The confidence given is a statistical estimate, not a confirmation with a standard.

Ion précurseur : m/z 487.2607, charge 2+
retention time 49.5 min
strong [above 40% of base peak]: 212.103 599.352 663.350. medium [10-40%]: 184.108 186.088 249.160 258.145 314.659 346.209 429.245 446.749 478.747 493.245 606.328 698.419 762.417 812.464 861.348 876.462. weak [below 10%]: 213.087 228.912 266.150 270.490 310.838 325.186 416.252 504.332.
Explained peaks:
- y3 +AQK, 346.209
- y4 +M(+15.99), 493.245
- y5 +L, 606.328
- y6 +G, 663.350
- y7 +V, 762.417
- y8 +N, 876.462
- b2 +PN, 212.103
- y2-NH3, 258.145
- y4-CH4SO, 429.245
- y6-CH4SO, 599.352
- y7-CH4SO, 698.419
- y8-CH4SO, 812.464
- a2, 184.108
- p-NH3++, 478.747
Assignment: PNVGLM(+15.99)AQK [0.99]
Precursor mass error: +0.6 ppm | Bond coverage: 6 of 8 | Observed mass: 972.507 Da | Order not fixed by the main ion series: A7-K9

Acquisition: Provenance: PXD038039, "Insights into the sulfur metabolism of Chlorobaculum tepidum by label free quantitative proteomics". Organism(s): Chlorobaculum tepidum TLS. Conditions of this sample: material: whole cell lysate; time: 40 hours post incubation. The protease used was trypsin. The experiment used HCD for fragmentation.